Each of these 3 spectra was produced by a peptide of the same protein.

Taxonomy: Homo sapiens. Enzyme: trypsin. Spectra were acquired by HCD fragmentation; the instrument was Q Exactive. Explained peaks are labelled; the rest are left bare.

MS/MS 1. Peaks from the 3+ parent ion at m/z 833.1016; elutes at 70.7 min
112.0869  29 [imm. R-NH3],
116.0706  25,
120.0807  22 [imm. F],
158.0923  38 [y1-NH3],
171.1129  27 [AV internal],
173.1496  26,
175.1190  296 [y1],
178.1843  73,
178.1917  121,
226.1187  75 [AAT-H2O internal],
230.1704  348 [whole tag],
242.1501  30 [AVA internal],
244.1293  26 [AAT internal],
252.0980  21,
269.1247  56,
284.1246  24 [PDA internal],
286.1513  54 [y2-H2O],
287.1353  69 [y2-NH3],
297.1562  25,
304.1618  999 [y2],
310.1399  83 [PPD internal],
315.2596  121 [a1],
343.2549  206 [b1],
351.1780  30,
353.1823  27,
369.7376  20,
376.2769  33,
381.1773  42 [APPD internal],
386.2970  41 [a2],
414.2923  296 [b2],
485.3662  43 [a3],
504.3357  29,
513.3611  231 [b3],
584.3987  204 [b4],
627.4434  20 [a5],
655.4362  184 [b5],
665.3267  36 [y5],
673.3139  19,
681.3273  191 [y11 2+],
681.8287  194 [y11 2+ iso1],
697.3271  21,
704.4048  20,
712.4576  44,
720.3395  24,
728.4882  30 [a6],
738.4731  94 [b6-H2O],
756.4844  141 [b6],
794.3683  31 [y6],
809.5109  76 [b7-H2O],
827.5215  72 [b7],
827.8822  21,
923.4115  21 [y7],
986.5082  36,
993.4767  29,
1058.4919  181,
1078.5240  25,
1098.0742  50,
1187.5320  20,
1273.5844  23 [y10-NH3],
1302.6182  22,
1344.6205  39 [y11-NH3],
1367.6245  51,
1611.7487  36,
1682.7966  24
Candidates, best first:
1. [TMT6plex]-LAVAATAPPDAPNREEVFDER - confident

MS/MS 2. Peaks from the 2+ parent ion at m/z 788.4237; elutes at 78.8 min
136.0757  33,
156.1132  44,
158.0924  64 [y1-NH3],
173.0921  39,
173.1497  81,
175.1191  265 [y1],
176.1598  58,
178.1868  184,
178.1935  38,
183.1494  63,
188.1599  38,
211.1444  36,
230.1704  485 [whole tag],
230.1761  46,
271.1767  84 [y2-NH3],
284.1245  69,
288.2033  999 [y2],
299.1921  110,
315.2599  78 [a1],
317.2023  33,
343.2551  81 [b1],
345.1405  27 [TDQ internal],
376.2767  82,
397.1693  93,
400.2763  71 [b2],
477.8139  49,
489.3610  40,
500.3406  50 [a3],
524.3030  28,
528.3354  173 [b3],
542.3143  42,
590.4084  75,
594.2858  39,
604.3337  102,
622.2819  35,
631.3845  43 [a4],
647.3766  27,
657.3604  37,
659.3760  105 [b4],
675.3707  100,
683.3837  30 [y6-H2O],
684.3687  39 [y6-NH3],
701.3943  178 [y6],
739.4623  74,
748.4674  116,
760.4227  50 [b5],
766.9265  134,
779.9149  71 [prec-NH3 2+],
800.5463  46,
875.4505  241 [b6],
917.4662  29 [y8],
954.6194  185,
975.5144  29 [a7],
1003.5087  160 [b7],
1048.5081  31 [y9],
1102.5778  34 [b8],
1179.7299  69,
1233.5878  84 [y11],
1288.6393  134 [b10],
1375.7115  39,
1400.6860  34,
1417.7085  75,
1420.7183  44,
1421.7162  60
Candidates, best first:
1. [TMT6plex]-LGQMTDQVADLR - confident

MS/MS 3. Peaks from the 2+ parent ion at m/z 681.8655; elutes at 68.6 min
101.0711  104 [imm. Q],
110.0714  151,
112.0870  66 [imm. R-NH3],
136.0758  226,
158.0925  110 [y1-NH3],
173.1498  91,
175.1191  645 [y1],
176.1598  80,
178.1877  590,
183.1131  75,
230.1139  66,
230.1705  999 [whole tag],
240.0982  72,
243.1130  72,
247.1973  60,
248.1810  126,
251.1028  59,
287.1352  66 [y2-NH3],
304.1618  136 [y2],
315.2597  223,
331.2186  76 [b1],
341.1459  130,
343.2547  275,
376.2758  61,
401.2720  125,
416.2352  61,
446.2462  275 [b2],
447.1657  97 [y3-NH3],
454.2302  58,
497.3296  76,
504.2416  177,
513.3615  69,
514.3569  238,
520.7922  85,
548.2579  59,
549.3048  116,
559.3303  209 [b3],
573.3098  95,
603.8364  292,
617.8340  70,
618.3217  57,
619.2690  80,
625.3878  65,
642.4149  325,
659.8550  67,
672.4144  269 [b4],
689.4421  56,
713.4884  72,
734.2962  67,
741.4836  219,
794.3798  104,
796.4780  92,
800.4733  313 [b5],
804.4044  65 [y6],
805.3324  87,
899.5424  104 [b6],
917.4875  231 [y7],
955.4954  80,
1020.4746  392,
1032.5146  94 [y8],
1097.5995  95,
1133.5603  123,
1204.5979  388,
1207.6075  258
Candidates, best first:
1. [TMT6plex]-TN[Deamidated]LLQVC[Carbamidomethyl]ER - confident

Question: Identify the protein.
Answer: Vinculin (VCL, P18206).

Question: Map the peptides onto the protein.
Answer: LGQMTDQVADLR (328-339), LAVAATAPPDAPNREEVFDER (609-629), TNLLQVCER (1047-1055).

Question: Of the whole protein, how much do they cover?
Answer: Coverage by residue: 42 of 1134 (4%).